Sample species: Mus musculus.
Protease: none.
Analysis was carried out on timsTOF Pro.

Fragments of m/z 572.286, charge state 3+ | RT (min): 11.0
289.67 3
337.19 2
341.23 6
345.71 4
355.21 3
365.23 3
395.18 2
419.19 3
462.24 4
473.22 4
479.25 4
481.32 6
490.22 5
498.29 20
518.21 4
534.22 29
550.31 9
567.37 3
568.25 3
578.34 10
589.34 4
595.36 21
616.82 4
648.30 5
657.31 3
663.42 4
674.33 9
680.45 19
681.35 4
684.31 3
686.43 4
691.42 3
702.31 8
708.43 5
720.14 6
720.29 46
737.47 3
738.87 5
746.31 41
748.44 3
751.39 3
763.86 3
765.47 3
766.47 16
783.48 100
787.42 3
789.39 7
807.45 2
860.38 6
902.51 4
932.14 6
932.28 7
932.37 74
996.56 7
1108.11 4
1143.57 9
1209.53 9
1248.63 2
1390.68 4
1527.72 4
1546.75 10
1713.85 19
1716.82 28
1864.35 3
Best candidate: ADFRDDPDPRKVNLG
Probability correct: 0.90
Modified residues: none
Molecular formula: C73H115N23O25
Calculated mass: 1713.8434 Da
Cleavages seen: 5 of 14
Taxon: Mus musculus
Neutral mass: 1713.836 Da
Residues the ladder does not order: A1-D6, P7-D8, R10-K11, V12-N13, L14-G15
Peaks accounted for: 686.43 [y6+]; 783.48 [y7+]; 498.29 [y9++]; 720.29 [b6+]; 932.37 [b8+]; 657.31 [b11++]; 763.86 [b13++]; 473.22 [b4-NH3+]; 648.30 [b11-H2O++]; 481.32 [int. PRKV]; 595.36 [int. PRKVN]